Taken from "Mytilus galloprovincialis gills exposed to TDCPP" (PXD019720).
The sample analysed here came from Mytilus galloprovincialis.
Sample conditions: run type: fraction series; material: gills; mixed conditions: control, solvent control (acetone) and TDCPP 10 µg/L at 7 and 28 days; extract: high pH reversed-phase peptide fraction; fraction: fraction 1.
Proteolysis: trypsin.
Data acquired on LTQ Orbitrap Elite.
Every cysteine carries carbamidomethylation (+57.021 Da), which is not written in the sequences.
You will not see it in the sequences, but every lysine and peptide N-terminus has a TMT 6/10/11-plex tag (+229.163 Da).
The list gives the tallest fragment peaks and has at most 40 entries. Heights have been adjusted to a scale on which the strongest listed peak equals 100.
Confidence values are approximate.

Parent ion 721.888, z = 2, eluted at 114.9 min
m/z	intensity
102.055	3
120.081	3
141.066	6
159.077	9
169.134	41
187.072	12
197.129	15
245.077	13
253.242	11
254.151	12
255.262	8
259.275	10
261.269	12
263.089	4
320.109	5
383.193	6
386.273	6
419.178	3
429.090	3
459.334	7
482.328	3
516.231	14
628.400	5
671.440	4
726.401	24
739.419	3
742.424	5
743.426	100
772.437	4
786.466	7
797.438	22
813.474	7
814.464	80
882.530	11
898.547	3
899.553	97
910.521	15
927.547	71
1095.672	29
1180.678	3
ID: RLEDAIPVGED (very high)
Molecular formula: C59[13C]4H104N15[15N]O22 | Calculated mass: 1441.7616 Da | Precursor neutral mass: 1441.761 Da | Residues the ladder does not order: L2-E3, E10-D11
Peak labels:
| m/z | ion |
|---|---|
| 102.055 | imm. E |
| 159.077 | internal-DA-CO |
| 169.134 | internal-PV-CO |
| 187.072 | internal-DA |
| 197.129 | internal-PV |
| 245.077 | y2-H2O |
| 254.151 | internal-PVG |
| 263.089 | y2 |
| 320.109 | y3 |
| 383.193 | internal-PVGE |
| 386.273 | b1 |
| 419.178 | y4 |
| 482.328 | b2-NH3 |
| 516.231 | y5 |
| 628.400 | b3 |
| 726.401 | b4-NH3 |
| 743.426 | b4 |
| 786.466 | a5 |
| 797.438 | b5-NH3 |
| 814.464 | b5 |
| 899.553 | a6 |
| 910.521 | b6-NH3 |
| 927.547 | b6 |